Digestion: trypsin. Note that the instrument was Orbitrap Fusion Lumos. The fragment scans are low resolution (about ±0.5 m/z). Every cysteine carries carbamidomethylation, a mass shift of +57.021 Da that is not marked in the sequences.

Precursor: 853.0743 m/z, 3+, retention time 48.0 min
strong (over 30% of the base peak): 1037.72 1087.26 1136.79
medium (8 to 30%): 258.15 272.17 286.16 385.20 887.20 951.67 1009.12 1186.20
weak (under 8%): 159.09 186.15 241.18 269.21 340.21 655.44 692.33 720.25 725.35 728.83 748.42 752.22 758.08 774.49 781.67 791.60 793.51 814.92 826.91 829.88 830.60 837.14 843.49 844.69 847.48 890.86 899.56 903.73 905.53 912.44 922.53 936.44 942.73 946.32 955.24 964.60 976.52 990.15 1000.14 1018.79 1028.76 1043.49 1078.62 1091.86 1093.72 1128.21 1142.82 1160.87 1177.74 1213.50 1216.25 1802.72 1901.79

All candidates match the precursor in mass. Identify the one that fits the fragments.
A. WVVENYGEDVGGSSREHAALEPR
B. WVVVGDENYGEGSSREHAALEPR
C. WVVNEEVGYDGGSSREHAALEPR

Option B: WVVVGDENYGEGSSREHAALEPR. Matched b and y ions stand at 13 for A, 19 for B and 12 for C.

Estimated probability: 99%
Explained peaks: 258.15 a(2) | 272.17 y(2) | 286.16 b(2) | 385.20 b(3) | 655.44 y(12)++ | 725.35 y(20)+++ | 748.42 y(14)++ | 758.08 y(21)+++ | 793.51 y(7) | 829.88 y(15)++ | 887.20 y(16)++ | 899.56 b(8) | 922.53 y(8) | 951.67 y(17)++ or b(17)++ | 1000.14 y(18)-H2O++ | 1009.12 y(18)++ | 1037.72 y(19)++ | 1078.62 y(9) | 1087.26 y(20)++ | 1136.79 y(21)++ | 1186.20 y(22)++